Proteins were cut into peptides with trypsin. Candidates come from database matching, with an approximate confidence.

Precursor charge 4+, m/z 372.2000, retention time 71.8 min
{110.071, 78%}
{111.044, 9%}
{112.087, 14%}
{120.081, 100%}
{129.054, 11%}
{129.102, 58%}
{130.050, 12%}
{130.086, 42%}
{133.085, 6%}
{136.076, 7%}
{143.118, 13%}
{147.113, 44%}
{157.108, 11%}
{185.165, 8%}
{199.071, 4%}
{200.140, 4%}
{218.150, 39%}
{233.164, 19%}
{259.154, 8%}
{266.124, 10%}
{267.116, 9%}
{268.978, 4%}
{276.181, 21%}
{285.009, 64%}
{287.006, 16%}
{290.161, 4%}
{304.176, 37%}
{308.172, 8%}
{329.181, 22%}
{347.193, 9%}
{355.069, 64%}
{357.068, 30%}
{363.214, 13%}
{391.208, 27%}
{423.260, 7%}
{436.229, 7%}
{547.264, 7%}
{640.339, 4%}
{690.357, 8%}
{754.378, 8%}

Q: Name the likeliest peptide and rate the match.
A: RFSEGLHQALEAK (prob. 99%)

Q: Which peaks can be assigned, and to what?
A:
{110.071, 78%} immonium H
{111.044, 9%} unassigned
{112.087, 14%} immonium R-NH3
{120.081, 100%} immonium F
{129.054, 11%} unassigned
{129.102, 58%} y1-H2O
{130.050, 12%} unassigned
{130.086, 42%} y1-NH3
{133.085, 6%} unassigned
{136.076, 7%} unassigned
{143.118, 13%} unassigned
{147.113, 44%} y1
{157.108, 11%} unassigned
{185.165, 8%} unassigned
{199.071, 4%} unassigned
{200.140, 4%} y2-H2O
{218.150, 39%} y2
{233.164, 19%} unassigned
{259.154, 8%} unassigned
{266.124, 10%} internal-HQ
{267.116, 9%} unassigned
{268.978, 4%} unassigned
{276.181, 21%} a2
{285.009, 64%} unassigned
{287.006, 16%} unassigned
{290.161, 4%} unassigned
{304.176, 37%} b2
{308.172, 8%} internal-GLH
{329.181, 22%} y3-H2O
{347.193, 9%} y3
{355.069, 64%} unassigned
{357.068, 30%} unassigned
{363.214, 13%} a3
{391.208, 27%} b3
{423.260, 7%} unassigned
{436.229, 7%} internal-GLHQ
{547.264, 7%} unassigned
{640.339, 4%} unassigned
{690.357, 8%} b6
{754.378, 8%} unassigned

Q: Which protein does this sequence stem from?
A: Protein translocase subunit SecA (secA, O25475, Helicobacter pylori), residues 337 to 349.

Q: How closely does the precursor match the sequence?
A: We calculate m/z 372.2007, so the error is -1.8 ppm.